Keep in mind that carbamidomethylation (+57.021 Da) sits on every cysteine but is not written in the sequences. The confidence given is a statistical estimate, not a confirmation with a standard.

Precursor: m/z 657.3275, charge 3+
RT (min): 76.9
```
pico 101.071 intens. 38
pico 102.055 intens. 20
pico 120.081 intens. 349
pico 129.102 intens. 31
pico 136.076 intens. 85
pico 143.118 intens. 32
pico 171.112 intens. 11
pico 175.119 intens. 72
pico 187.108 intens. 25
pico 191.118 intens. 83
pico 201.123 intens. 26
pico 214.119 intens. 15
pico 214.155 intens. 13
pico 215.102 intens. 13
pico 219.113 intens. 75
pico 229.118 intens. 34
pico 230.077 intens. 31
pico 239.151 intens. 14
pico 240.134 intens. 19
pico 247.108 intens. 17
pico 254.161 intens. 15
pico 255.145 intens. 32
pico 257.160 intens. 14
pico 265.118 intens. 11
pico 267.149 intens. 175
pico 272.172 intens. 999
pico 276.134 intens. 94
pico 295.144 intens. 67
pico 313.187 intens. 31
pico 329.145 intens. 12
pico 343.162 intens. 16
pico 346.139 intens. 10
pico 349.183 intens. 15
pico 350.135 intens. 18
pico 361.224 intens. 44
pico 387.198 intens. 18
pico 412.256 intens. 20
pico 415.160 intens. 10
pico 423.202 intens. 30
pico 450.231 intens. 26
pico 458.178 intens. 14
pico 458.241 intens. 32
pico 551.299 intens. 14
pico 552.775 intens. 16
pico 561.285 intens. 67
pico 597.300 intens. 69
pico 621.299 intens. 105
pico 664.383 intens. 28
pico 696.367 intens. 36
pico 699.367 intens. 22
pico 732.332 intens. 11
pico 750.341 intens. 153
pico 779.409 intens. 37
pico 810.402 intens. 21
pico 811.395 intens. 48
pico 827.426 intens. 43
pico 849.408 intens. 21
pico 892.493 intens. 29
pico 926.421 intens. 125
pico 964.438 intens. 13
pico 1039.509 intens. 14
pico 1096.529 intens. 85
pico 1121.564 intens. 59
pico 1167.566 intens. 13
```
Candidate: FFQKIDINDVEYADPR
Probability correct: 99%
Alternatives: none found
Modified residues: none
Precursor error: +1.3 ppm
Matched intensity: 74%
Order not fixed by the main ion series: none
Peak identities: Imm-Q = 101.071, Imm-E = 102.055, Imm-F = 120.081, Imm-Y = 136.076, y1 = 175.119, DV-CO internal = 187.108, ID-CO internal = 201.123, DV internal = 215.102, ID internal = 229.118, ND internal = 230.077, y2-H2O = 254.161, y2-NH3 = 255.145, QK internal = 257.160, a2 = 267.149, y2 = 272.172, FQ internal = 276.134, b2 = 295.144, NDV internal = 329.145, DIN internal = 343.162, YAD internal = 350.135, y3 = 387.198, b3 = 423.202, y4 = 458.241, b4 = 551.299, b9-NH3(2+) = 552.775, b9(2+) = 561.285, y5 = 621.299, b5 = 664.383, y6-H2O = 732.332, y6 = 750.341, b6 = 779.409, y7 = 849.408, b7 = 892.493, y8 = 964.438, b9 = 1121.564

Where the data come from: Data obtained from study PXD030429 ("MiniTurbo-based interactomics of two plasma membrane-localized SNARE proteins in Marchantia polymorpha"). The sample was prepared from Marchantia polymorpha. The study sets up miniTurbo-based proximity biotin labelling in the liverwort Marchantia polymorpha, using the plasma membrane SNARE proteins MpSYP12A and MpSYP13B as baits. Streptavidin pulldowns are compared with a Myc co-immunoprecipitation approach to identify candidate interactors of each SNARE. The digestion used trypsin. MS/MS on Q Exactive, fragmentation by HCD.